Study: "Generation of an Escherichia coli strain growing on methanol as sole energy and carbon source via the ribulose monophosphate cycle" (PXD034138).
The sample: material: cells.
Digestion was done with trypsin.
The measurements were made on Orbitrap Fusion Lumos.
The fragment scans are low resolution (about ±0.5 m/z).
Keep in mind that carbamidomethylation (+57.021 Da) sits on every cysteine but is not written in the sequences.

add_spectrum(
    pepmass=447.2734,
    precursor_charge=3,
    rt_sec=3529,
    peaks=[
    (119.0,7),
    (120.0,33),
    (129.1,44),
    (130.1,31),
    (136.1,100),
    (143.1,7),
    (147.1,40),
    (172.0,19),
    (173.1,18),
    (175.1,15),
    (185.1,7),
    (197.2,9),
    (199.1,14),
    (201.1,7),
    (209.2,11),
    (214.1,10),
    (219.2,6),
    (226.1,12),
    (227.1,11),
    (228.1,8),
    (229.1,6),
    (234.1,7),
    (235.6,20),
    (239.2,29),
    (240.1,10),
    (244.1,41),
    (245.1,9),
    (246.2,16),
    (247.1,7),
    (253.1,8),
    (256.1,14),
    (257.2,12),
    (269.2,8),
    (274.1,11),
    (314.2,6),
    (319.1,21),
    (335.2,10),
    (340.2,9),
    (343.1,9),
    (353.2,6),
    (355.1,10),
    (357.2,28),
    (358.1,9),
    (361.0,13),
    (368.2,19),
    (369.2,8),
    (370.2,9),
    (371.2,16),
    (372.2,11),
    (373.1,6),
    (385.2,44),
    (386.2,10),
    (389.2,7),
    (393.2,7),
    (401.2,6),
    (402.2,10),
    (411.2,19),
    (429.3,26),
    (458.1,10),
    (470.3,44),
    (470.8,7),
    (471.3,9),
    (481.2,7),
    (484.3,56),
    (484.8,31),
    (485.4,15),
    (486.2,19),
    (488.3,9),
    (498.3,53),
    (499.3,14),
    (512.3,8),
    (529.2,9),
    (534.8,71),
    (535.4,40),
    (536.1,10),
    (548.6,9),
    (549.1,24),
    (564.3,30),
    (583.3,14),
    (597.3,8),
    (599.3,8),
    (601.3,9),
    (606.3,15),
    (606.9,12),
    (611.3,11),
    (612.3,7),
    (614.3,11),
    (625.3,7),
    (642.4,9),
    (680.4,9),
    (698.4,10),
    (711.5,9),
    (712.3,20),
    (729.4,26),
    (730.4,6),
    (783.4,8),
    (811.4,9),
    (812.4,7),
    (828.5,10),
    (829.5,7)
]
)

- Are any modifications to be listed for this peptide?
  None to report.

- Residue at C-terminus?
  Lysine (K)

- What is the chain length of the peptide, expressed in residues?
  It contains 11 residues.

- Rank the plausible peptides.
  1. VREILSLREPK (99%)

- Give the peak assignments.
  {"y1": 147.1, "y2": 244.1, "y4": 529.2, "y5": 642.4, "y6": 729.4, "b2": 256.1, "b3": 385.2, "b4": 498.3, "b5": 611.3, "b6": 698.4, "b8^2": 484.3, "b9^2": 549.1, "b10^2": 597.3, "y2-18": 226.1, "y4-17": 512.3, "b2-17": 239.2, "b3-17": 368.2, "b4-17": 481.2, "b6-18": 680.4, "a3": 357.2, "b3+i": 386.2, "b4+i": 499.3, "y6+i": 730.4}